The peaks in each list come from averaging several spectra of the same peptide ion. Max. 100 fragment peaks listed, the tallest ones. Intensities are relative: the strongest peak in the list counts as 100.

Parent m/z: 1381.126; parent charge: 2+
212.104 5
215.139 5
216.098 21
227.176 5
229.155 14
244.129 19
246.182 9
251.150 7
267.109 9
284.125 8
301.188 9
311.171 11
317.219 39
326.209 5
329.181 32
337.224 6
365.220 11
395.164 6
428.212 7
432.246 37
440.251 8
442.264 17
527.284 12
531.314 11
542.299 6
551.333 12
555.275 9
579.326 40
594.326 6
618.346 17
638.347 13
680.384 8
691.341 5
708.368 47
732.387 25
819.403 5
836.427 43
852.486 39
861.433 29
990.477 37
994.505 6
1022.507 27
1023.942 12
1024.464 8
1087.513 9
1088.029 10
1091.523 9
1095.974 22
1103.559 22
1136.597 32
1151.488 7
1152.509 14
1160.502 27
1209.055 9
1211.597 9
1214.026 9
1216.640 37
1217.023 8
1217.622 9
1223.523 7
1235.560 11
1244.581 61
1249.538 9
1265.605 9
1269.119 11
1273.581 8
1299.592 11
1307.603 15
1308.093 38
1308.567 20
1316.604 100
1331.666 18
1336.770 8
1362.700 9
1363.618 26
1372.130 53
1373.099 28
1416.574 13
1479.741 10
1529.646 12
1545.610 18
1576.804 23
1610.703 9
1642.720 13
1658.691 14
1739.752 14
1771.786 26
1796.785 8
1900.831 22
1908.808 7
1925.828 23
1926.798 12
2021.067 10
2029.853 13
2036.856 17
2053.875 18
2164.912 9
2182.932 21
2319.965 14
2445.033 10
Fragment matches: y2 246.182, y3 317.219, y4 432.246, y5 531.314, y6 618.346, y7 732.387, y8 861.433, y9 990.477, y10 1103.559, y11 1216.640, y12 1331.666, y13 1739.752, y14 1925.828, y15 2053.875, y16 2182.932, y17 2319.965, y17^2 1160.502, y19^2 1273.581, b2 216.098, b3 329.181, b4 442.264, b5 579.326, b6 708.368, b7 836.427, b8 1022.507, b10 1545.610, b11 1658.691, b12 1771.786, b13 1900.831, b14 2029.853, b18 2445.033, y2-NH3 229.155, y14-NH3 1908.808, y15-NH3 2036.856, y16-H2O 2164.912, y17-H2O^2 1151.488, b3-H2O 311.171, b6-NH3 691.341, b7-NH3 819.403, b18-H2O^2 1214.026, b19-H2O^2 1249.538, a3 301.188, a5 551.333, a8 994.505, precursor-H2O^2 1372.130, TL internal 215.139, LL internal 227.176, LH internal 251.150, HE internal 267.109, HEQ internal 395.164
Sequences that fit: {"NTLLHEQWC[+305.0682]DLLEENSVDAVK": 0.99}
Formula: C116H181N31O43S2 | Intensity explained: 55% | Protein match: DNA-directed RNA polymerase subunit beta' (rpoC, P0A8T7) | Taxon: Escherichia coli | Order not fixed by the main ion series: N1-T2, V20-K21

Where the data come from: Taxonomy: Escherichia coli. The spectra were recorded with HCD fragmentation.